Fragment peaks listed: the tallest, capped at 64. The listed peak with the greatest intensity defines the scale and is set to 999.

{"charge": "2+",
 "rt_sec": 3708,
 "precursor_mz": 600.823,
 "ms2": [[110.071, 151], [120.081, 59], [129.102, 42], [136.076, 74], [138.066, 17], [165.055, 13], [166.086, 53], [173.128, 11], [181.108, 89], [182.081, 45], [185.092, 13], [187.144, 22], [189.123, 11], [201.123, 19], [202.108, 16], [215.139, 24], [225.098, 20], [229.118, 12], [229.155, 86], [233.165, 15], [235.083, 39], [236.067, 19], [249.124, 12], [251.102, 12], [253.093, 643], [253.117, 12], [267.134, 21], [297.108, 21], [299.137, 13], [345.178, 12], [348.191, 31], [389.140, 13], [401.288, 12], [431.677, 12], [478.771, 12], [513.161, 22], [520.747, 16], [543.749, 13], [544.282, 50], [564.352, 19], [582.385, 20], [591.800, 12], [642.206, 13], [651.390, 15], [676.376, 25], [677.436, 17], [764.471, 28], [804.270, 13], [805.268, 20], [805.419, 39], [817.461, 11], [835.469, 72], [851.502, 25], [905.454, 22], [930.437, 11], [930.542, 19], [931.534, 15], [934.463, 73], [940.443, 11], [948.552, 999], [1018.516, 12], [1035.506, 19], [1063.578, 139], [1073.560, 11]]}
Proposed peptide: HDPSSIYLRI [99%]
Bonds covered: 7 of 9
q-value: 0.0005
Protein: HEAT repeat-containing protein 5B (HEATR5B, Q9P2D3)
Location: 755-764
Neutral mass: 1199.631 Da
Residues whose order the peaks leave open: L8-I10
Labelled peaks: {"Imm-H": 110.071, "Imm-Y": 136.076, "internal SI-CO": 173.128, "internal PS": 185.092, "internal SI": 201.123, "a2": 225.098, "b2-H2O": 235.083, "b2": 253.093, "y3": 401.288, "y4": 564.352, "y5": 677.436, "y6": 764.471, "y7": 851.502, "y8-H2O": 930.542, "y8-NH3": 931.534, "y8": 948.552, "y9": 1063.578}

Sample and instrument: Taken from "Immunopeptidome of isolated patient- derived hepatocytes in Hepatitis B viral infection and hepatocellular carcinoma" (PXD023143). The analysed material came from Homo sapiens. Recorded for this sample: extract: HLA-I bound peptides (immunoprecipitation). Digestion enzyme: none used. Mass spectrometer: Orbitrap Fusion Lumos. Fragmentation method: HCD.